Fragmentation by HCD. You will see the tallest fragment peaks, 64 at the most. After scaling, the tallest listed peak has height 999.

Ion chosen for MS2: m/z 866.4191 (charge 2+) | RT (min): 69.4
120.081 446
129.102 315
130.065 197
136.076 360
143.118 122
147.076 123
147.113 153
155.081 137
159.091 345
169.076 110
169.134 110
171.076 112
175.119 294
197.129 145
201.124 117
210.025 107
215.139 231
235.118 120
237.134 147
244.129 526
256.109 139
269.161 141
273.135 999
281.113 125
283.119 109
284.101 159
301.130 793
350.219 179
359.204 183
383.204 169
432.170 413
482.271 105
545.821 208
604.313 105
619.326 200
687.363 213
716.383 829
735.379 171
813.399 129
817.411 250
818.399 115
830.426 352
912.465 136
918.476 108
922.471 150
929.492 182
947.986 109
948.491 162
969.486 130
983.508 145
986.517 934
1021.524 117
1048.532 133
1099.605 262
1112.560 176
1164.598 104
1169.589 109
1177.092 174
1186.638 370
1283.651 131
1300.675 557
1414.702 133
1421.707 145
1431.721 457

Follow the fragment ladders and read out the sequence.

The precursor's neutral mass is 1730.824 Da, given m/z 866.4191 and charge 2+.

Here is the y series, read from the C-terminus and starting from water plus a proton (19.018):
y2 269.161: +250.143 = a gap that could be H + L/I
y3 383.204: +114.043 = N
y4 482.271: +99.067 = V
y5 619.326: +137.055 = H
y6 716.383: +97.057 = P
y7 830.426: +114.043 = N
y8 929.492: +99.066 = V
y9 986.517: +57.025 = G
y10 1099.605: +113.088 = L/I
y11 1186.638: +87.033 = S
y12 1300.675: +114.037 = N
y13 1431.721: +131.046 = M
The whole peptide (MH+) lies 300.11 above the last y ion, matching a gap that could be H + Y, or N + W

Here is the b series, read from the N-terminus and starting from a proton (1.007):
b2 301.130: +300.123 = a gap that could be H + Y, or N + W
b3 432.170: +131.040 = M

Putting the steps together: (300.123 Da)MNSLGVNPHVN(250.143 Da). This is not a full sequence. Leu and Ile weigh the same, so both are written L.

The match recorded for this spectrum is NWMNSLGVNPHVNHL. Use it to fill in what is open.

300.123: NW, 300.122 by calculation
250.143: HL, 250.143 by calculation
Calculated mass 1730.831 Da; observed 1730.824 Da.

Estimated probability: 0.99
Ion assignments: {"269.161": "y2 +HL", "383.204": "y3 +N", "482.271": "y4 +V", "619.326": "y5 +H", "716.383": "y6 +P", "830.426": "y7 +N", "929.492": "y8 +V", "986.517": "y9 +G", "1099.605": "y10 +L", "1186.638": "y11 +S", "1300.675": "y12 +N", "1431.721": "y13 +M", "301.130": "b2 +NW", "432.170": "b3 +M", "813.399": "y7-NH3", "912.465": "y8-NH3", "969.486": "y9-NH3", "1283.651": "y12-NH3", "1414.702": "y13-NH3", "283.119": "b2-H2O", "284.101": "b2-NH3", "273.135": "a2", "201.124": "SL internal", "235.118": "PH internal", "237.134": "HV internal", "159.091": "immonium W"}